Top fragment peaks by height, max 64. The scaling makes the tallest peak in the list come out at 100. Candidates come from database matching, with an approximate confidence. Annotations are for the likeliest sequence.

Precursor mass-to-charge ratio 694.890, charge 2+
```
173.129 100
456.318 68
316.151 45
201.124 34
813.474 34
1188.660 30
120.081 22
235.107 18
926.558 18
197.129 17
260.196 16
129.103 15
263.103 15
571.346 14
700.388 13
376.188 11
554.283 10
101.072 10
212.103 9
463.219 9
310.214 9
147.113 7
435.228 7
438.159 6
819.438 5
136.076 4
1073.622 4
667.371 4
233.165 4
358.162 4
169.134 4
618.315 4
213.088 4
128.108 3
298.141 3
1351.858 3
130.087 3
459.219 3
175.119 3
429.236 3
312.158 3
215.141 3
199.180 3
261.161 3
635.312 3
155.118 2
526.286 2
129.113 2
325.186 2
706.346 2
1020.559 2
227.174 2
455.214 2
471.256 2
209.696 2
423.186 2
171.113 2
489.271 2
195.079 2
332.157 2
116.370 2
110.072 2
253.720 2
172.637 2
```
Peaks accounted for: 120.081 -> F immonium | 129.103 -> y1-H2O | 130.087 -> y1-NH3 | 147.113 -> y1 | 169.134 -> int PV-CO | 173.129 -> a2 | 197.129 -> int PV | 199.180 -> int IL-CO | 201.124 -> b2 | 213.088 -> int DP | 227.174 -> int IL | 233.165 -> int FI-CO | 235.107 -> int DF-CO | 260.196 -> y2 | 261.161 -> int FI | 263.103 -> int DF | 298.141 -> b3-H2O | 310.214 -> int PVI | 312.158 -> int DPV | 316.151 -> b3 | 358.162 -> int LED | 376.188 -> int DFI | 455.214 -> int LEDP | 456.318 -> y4 | 463.219 -> b4 | 489.271 -> int DFIL | 571.346 -> y5 | 700.388 -> y6 | 813.474 -> y7 | 926.558 -> y8 | 1073.622 -> y9 | 1188.660 -> y10
Putative IDs:
#1 TVDFILEDPVIK [confident, 99%]
Order not fixed by the main ion series: T1-V2, P9-V10

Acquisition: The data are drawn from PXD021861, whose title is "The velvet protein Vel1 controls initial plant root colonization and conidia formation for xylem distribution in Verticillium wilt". Origin (species): Verticillium dahliae JR2. Sample details: strain: JR2; material: mycelium; medium: potato dextrose medium; time: 72 h growth; extract: GFP-Trap affinity pull-down. The protein sample was treated with trypsin for digestion. What were the spectra measured on? Q Exactive HF. These are deconvoluted peaks, so an ion of higher charge, the precursor included, can appear at its 1+ m/z.